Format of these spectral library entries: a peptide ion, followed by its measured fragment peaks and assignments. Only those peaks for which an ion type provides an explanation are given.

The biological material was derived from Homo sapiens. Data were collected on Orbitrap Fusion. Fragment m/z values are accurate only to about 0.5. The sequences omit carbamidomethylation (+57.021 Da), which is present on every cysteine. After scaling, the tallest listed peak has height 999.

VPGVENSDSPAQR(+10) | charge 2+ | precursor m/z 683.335
	169.11; 156 <a2>
	185.12; 184 <y1>
	197.11; 132 <b2>
	226.12; 203 <a3>
	254.10; 443 <b3>
	325.23; 185 <a4>
	353.21; 93 <b4>
	384.19; 81 <y3>
	454.28; 91 <a5>
	463.28; 78 <y4-H2O>
	481.27; 234 <y4>
	568.25; 608 <y5>
	569.30; 116 <y5+i>
	633.72; 999 <y12(2+)>
	770.33; 260 <y7>
	771.32; 82 <y7+i>
	884.37; 540 <y8>
	995.42; 107 <y9-H2O>
	996.40; 110 <y9-NH3>
	1013.40; 649 <y9>
	1014.35; 312 <y9+i>
	1112.44; 120 <y10>
	1113.42; 80 <y10+i>
	1169.48; 492 <y11>
	1170.48; 286 <y11+i>
	1266.54; 90 <y12>
	1267.53; 59 <y12+i>
Reliability: 0.99

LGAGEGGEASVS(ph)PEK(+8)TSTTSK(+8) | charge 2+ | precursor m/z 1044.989
	242.08; 91 <y2 or b3>
	343.20; 56 <y3>
	531.19; 55 <y5>
	632.27; 123 <y6>
	643.31; 55 <a8>
	653.28; 45 <b8-H2O>
	671.28; 45 <b8>
	768.39; 72 <y7>
	782.49; 135 <y16-H3PO4(2+)>
	831.46; 69 <y16(2+)>
	928.31; 44 <b11>
	939.59; 130 <y20-H3PO4(2+)>
	994.51; 240 <y9>
	996.11; 999 <p-H3PO4(2+)>
	1035.82; 63 <p-H2O(2+)>
	1063.50; 98 <y10-H3PO4>
	1161.45; 97 <y10>
	1249.60; 86 <y12-H3PO4>
	1320.58; 112 <y13-H3PO4>
	1321.51; 44 <b14>
	1563.65; 60 <y16-H3PO4>
Reliability: 0.98

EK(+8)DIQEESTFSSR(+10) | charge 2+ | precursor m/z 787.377
	185.13; 205 <y1>
	248.12; 522 <b2-H2O>
	266.14; 157 <b2>
	272.08; 54 <y2>
	359.12; 159 <y3>
	363.18; 381 <b3-H2O>
	381.16; 376 <b3>
	382.08; 57 <b3+i>
	466.16; 93 <a4>
	476.21; 141 <b4-H2O>
	494.27; 93 <b4>
	506.23; 112 <y4>
	531.79; 57 <y9-H2O(2+)>
	604.34; 65 <b5-H2O>
	607.30; 137 <y5>
	622.34; 55 <b5>
	694.35; 394 <y6>
	695.29; 104 <y6+i>
	723.01; 174 <y12(2+)>
	778.57; 251 <p-H2O(2+)>
	805.32; 64 <y7-H2O>
	823.34; 452 <y7>
	824.32; 154 <y7+i>
	934.35; 120 <y8-H2O>
	952.41; 800 <y8>
	953.37; 277 <y8+i>
	1062.40; 220 <y9-H2O>
	1063.39; 324 <y9-NH3>
	1064.38; 127 <y9-NH3+i>
	1080.44; 999 <y9>
	1081.39; 586 <y9+i>
	1193.48; 470 <y10>
	1194.45; 275 <y10+i>
	1290.43; 80 <y11-H2O>
	1291.45; 98 <y11-NH3>
	1292.43; 53 <y11-NH3+i>
	1308.48; 683 <y11>
	1309.45; 498 <y11+i>
Reliability: 0.99

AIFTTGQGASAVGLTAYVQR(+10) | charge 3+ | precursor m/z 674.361
	157.09; 414 <a2>
	185.13; 469 <y1 or b2>
	295.12; 94 <y2-H2O>
	313.12; 151 <y2>
	332.16; 119 <b3>
	412.32; 247 <y3>
	415.21; 74 <b4-H2O>
	516.21; 85 <b5-H2O>
	573.28; 84 <b6-H2O>
	575.29; 511 <y4>
	576.29; 224 <y4+i>
	646.30; 551 <y5>
	647.28; 188 <y5+i>
	729.31; 70 <y6-H2O>
	747.34; 782 <y6>
	776.46; 74 <b8>
	860.40; 200 <y7>
	861.39; 82 <y7+i>
	899.37; 148 <y8-H2O>
	917.44; 999 <y8>
	918.46; 444 <y8+i>
	987.39; 137 <b11-H2O>
	988.49; 81 <b11-H2O+i>
	1016.49; 236 <y9>
	1017.48; 156 <y9+i>
	1087.49; 91 <y10>
	1174.57; 113 <y11>
	1175.56; 92 <y11+i>
Reliability: 0.99

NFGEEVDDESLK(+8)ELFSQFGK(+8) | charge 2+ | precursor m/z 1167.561
	194.12; 146 <y2-H2O>
	212.18; 563 <y2>
	234.14; 999 <a2>
	245.06; 209 <b2-NH3>
	262.11; 828 <b2>
	302.07; 166 <b3-NH3>
	319.10; 371 <b3>
	359.18; 882 <y3>
	360.14; 187 <y3+i>
	431.17; 236 <b4-NH3>
	448.17; 446 <b4>
	470.20; 213 <y4-NH3>
	487.26; 186 <y4>
	560.21; 277 <b5-NH3>
	574.27; 778 <y5>
	575.16; 195 <y5+i>
	577.24; 306 <b5>
	659.23; 181 <b6-NH3>
	676.31; 213 <b6>
	721.35; 630 <y6>
	722.36; 217 <y6+i>
	830.05; 180 <y14(2+)>
	834.41; 487 <y7>
	835.38; 264 <y7+i>
	879.64; 250 <y15(2+)>
	888.45; 152 <b8-H2O>
	924.51; 162 <b16(2+)>
	944.42; 176 <y16(2+)>
	963.51; 565 <y8>
	964.49; 284 <y8+i>
	1099.55; 582 <y9>
	1100.55; 342 <y9+i>
	1110.72; 292 <y19(2+)>
	1158.80; 270 <p-H2O(2+)>
	1212.58; 291 <y10>
	1299.68; 468 <y11>
	1300.63; 327 <y11+i>
	1428.64; 351 <y12>
	1429.66; 245 <y12+i>
	1543.69; 364 <y13>
	1544.62; 317 <y13+i>
	1658.71; 565 <y14>
	1659.69; 642 <y14+i>
	1757.72; 225 <y15>
	1758.76; 278 <y15+i>
Reliability: 0.99

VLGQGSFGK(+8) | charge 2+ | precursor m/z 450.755
	120.10; 137 <immonium F>
	137.16; 214 <y1-H2O>
	155.12; 141 <y1>
	185.16; 999 <a2>
	194.13; 77 <y2-H2O>
	212.10; 292 <y2>
	252.17; 85 <b3-H2O>
	359.17; 303 <y3>
	360.13; 38 <y3+i>
	442.02; 131 <p-H2O(2+)>
	446.24; 122 <y4>
	485.15; 60 <y5-H2O>
	503.28; 335 <y5>
	504.21; 60 <y5+i>
	613.30; 34 <y6-H2O>
	614.31; 148 <y6-NH3>
	615.22; 45 <y6-NH3+i>
	631.35; 56 <y6>
	670.33; 59 <y7-H2O>
	671.27; 87 <y7-NH3 or b7-H2O>
	688.36; 717 <y7>
	689.38; 214 <b7>
	801.41; 213 <y8>
	802.40; 63 <y8+i>
Reliability: 0.99